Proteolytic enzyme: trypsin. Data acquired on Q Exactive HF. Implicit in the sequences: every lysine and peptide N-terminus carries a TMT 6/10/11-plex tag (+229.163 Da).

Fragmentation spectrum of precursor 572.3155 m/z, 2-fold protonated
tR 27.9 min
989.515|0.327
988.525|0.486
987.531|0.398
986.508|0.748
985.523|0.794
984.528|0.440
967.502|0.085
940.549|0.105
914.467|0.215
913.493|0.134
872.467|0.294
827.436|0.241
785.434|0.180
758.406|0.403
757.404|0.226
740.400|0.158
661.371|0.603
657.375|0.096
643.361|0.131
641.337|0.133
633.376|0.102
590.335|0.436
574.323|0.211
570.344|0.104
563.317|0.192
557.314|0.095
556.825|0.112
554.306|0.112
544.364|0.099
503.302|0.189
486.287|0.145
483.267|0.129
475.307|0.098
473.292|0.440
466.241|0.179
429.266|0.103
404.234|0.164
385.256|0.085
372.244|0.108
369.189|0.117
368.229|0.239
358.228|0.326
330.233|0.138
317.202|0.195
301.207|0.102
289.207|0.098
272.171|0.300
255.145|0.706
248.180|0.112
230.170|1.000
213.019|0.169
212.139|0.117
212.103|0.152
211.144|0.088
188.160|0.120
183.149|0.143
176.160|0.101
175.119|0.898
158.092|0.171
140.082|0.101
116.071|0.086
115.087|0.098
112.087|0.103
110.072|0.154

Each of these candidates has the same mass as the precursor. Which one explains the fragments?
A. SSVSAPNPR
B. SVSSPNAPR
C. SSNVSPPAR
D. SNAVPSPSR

Choose A, SSVSAPNPR. Matched b and y ions: 13 for A, 9 for B, 5 for C and 4 for D.

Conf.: confident
Fragment matches: 230.170 -> tag ion, 175.119 -> y1, 255.145 -> y2-NH3, 661.371 -> b5, 590.335 -> b4, 272.171 -> y2, 872.467 -> b7, 827.436 -> y8, 317.202 -> b1, 563.317 -> parent-H2O^2, 503.302 -> b3, 466.241 -> y4-NH3, 158.092 -> y1-NH3, 404.234 -> b2, 740.400 -> y7, 641.337 -> y6, 643.361 -> b5-H2O, 483.267 -> y4, 369.189 -> y3-NH3, 554.306 -> y5, 112.087 -> Imm-R-NH3, 633.376 -> a5, 475.307 -> a3, 289.207 -> a1